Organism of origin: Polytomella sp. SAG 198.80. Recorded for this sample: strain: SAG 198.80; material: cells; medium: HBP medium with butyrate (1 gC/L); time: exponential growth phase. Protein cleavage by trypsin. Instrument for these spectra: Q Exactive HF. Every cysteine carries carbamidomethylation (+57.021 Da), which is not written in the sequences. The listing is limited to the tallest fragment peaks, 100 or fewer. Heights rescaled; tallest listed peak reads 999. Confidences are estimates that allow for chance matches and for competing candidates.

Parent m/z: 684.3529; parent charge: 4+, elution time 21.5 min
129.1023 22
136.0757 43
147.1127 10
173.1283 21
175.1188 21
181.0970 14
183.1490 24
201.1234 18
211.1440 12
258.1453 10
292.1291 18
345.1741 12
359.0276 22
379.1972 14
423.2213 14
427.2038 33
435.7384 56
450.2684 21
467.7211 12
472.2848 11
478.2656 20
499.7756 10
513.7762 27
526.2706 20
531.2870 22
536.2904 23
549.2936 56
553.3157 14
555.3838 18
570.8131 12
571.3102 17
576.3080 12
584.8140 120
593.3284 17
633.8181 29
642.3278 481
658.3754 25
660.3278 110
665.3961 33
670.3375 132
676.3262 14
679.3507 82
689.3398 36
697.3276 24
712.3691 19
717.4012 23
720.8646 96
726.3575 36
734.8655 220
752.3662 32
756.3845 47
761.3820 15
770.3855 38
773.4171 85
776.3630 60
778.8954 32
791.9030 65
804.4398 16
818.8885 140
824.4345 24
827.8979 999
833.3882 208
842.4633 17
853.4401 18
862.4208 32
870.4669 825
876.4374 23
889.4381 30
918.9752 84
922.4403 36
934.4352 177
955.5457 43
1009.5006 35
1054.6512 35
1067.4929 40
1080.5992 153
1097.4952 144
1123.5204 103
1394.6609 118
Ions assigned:
- 136.0757: imm(Y)
- 175.1188: y1
- 183.1490: internal PI-CO
- 211.1440: internal PI
- 423.2213: internal DPIP
- 435.7384: y7++
- 513.7762: b9++
- 531.2870: y4
- 549.2936: b10++
- 584.8140: b11++
- 633.8181: b12-NH3++
- 642.3278: b12++
- 660.3278: y5
- 726.3575: b14-NH3++
- 734.8655: b14++
- 756.3845: y6-NH3
- 761.3820: b15-H2O++
- 770.3855: b15++
- 773.4171: y6
- 818.8885: b16-H2O++
- 827.8979: b16++
- 853.4401: y7-NH3
- 870.4669: y7
- 1080.5992: y9
ID: RYVPRPGAEAADGQADPIPLEEQVR
Reliability: very high
Modified residues: none; Molecular formula: C118H188N36O39; Monoisotopic mass: 2733.3834 Da; Error: -0.3 ppm; Bond coverage: 12 of 24; Stretches of unproven order: R1-E9, G13-Q14, P17-I18, E22-V24